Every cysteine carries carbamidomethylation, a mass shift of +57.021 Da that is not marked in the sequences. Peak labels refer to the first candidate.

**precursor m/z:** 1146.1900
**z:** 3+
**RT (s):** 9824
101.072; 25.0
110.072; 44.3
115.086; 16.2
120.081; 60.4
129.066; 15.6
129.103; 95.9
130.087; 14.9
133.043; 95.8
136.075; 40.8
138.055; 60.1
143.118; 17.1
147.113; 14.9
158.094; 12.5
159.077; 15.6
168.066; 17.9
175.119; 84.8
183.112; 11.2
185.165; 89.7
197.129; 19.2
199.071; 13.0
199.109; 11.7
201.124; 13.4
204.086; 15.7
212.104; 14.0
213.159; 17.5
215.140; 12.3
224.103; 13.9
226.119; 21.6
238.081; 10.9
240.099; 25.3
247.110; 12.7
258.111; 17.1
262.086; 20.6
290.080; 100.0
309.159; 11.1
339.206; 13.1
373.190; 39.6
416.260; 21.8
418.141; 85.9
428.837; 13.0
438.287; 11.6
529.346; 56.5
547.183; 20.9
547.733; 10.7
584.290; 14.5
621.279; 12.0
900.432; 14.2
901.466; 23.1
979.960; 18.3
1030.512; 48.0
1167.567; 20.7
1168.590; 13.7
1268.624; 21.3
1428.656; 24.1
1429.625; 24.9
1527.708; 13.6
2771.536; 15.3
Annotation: [(101.07, "Imm-Q"), (110.07, "Imm-H"), (120.08, "Imm-F"), (133.04, "Imm-C(cam)"), (158.09, "y1-NH3"), (175.12, "y1"), (185.17, "a2"), (213.16, "b2"), (373.19, "b3"), (416.26, "y3"), (418.14, "internal CEQ"), (529.35, "y4"), (547.18, "internal CEQE"), (584.29, "y9^2"), (901.47, "y7"), (979.96, "y16^2"), (1030.51, "y8"), (1167.57, "y9"), (1268.62, "y10"), (1428.66, "y11"), (1527.71, "y12")]
Putative peptide: IVCEQEGSGPCLFCGTLVCTHEEQDILQR isolated at M+1 [90%]
Mods: only the fixed ones
Molecular formula: C142H227N41O50S4
Theoretical neutral mass: 3434.5363 Da
Bond coverage: 12 of 28
Protein: Activating signal cointegrator 1 (TRIP4, Q15650)
Taxon: Homo sapiens
Measured neutral mass: 3435.548 Da (M+1 peak)
Stretches of unproven order: I1-V2, E4-F13, C14-L17, E23-D25, L27-Q28

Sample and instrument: The sample was prepared from Homo sapiens. Experimental condition: strain: HUVEC (primary human umbilical vein endothelial cells); material: endothelial cells; treatment: interleukin 1-beta; extract: cytoplasmic fraction; method: Q Exactive, data-dependent acquisition, label-free. The protein sample was treated with trypsin for digestion. Precursors were fragmented using HCD.